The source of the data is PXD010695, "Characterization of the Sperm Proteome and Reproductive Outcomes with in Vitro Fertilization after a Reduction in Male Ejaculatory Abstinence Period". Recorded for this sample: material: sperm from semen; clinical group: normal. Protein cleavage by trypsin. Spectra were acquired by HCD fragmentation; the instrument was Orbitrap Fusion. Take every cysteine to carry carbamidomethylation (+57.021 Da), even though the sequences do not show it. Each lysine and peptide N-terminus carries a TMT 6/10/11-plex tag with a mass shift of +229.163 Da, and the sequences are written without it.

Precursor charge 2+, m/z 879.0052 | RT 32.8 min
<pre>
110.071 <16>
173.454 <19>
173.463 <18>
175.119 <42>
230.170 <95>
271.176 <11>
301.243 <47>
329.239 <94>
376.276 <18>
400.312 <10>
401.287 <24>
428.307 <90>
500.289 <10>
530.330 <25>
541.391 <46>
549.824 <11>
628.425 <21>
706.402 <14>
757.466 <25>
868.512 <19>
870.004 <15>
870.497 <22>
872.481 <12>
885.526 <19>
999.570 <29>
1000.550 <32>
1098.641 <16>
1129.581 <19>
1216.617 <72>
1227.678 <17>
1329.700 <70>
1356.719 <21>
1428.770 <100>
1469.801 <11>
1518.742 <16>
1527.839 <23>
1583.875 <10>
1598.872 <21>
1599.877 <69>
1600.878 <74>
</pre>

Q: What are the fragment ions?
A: y1 175.119 | y3 401.287 | y4 530.330 | y7 872.481 | y8 1000.550 | y9 1129.581 | y10 1216.617 | y11 1329.700 | y12 1428.770 | b1 329.239 | b2 428.307 | b3 541.391 | b4 628.425 | b5 757.466 | b6 885.526 | b7 999.570 | b8 1098.641 | b9 1227.678 | b10 1356.719 | b11 1469.801 | y2-NH3 271.176 | a1 301.243 | a2 400.312 | prec-H2O++ 870.004 | prec-NH3++ 870.497 | intact tag 230.170

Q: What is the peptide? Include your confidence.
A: VVISEQNVEELLR, 0.99

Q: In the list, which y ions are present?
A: y1, y3, y4, y7, y8, y9, y10, y11 and y12.